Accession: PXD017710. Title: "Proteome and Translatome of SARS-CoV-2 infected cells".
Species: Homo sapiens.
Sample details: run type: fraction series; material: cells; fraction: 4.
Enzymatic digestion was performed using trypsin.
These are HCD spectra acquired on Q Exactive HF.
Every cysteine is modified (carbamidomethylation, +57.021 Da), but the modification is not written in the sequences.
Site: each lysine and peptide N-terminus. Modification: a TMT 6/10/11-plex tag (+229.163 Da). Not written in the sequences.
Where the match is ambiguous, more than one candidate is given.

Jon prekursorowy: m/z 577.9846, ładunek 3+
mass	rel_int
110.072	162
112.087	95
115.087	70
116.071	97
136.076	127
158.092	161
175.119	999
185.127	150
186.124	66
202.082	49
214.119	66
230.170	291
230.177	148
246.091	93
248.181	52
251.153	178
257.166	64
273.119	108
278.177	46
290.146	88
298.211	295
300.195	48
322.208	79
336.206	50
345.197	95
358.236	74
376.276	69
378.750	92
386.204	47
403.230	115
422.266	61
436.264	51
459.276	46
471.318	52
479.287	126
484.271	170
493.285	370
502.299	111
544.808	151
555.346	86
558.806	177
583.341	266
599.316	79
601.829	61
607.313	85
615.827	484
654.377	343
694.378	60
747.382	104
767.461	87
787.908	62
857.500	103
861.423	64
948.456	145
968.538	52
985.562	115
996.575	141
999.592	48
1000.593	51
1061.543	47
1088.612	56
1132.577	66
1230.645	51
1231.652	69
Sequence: DRVALSNMNVIDR
How sure: 0.99
Alternatives: none in contention
Modifications: only the fixed ones
Precursor mass error: +1.1 ppm
Bond coverage: 12 of 12
Assignments:
175.119,y1
290.146,y2
403.230,y3
502.299,y4
747.382,y6
861.423,y7
948.456,y8
1061.543,y9
1132.577,y10
1231.652,y11
694.378,y12^2+
345.197,b1
251.153,b2^2+
336.206,b4^2+
436.264,b6^2+
985.562,b7
493.285,b7^2+
558.806,b8^2+
1230.645,b9
615.827,b9^2+
158.092,y1-NH3
273.119,y2-NH3
386.204,y3-NH3
599.316,y5-NH3
484.271,b2-NH3
583.341,b3-NH3
654.377,b4-NH3
767.461,b5-NH3
968.538,b7-NH3
607.313,b9-NH3^2+
185.127,internal-AL
186.124,internal-NV-CO
202.082,internal-SN
214.119,internal-NV
246.091,internal-NM
112.087,Imm-R-NH3
230.170,tag ion